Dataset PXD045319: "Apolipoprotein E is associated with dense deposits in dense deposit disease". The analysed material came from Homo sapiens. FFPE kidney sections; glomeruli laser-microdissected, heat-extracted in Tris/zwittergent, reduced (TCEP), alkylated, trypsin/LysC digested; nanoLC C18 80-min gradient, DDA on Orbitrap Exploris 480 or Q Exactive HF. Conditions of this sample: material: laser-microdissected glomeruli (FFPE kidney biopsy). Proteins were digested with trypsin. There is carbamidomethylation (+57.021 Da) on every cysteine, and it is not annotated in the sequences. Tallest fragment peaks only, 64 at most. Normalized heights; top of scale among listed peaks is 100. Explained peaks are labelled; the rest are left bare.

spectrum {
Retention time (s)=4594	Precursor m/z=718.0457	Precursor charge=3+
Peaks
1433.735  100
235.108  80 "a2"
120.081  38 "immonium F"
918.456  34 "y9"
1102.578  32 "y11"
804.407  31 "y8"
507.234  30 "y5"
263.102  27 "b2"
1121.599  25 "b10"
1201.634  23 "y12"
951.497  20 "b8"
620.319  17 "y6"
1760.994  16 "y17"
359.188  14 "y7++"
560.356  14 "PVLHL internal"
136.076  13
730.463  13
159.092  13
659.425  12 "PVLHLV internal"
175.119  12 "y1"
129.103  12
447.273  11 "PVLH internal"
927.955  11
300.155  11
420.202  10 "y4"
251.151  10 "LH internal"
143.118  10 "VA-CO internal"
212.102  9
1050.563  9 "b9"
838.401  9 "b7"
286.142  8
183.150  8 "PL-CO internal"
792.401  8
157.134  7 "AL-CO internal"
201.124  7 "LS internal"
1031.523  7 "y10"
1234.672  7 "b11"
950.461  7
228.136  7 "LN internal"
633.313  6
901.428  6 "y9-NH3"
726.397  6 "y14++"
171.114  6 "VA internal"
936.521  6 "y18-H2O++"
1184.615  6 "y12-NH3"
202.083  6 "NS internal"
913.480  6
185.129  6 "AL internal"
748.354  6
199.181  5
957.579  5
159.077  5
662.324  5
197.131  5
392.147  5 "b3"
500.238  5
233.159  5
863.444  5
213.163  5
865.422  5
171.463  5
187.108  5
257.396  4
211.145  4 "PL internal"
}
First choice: DFQ(+0.98)PVLHLVALNSPLSGGMR
Reliability: high
Modifications: deamidation on Q3
Calculated mass: 2151.1147 Da
Bond coverage: 14 of 19
From protein: Collagen alpha-1(XVIII) chain (COL18A1, P39060)
Taxon: Homo sapiens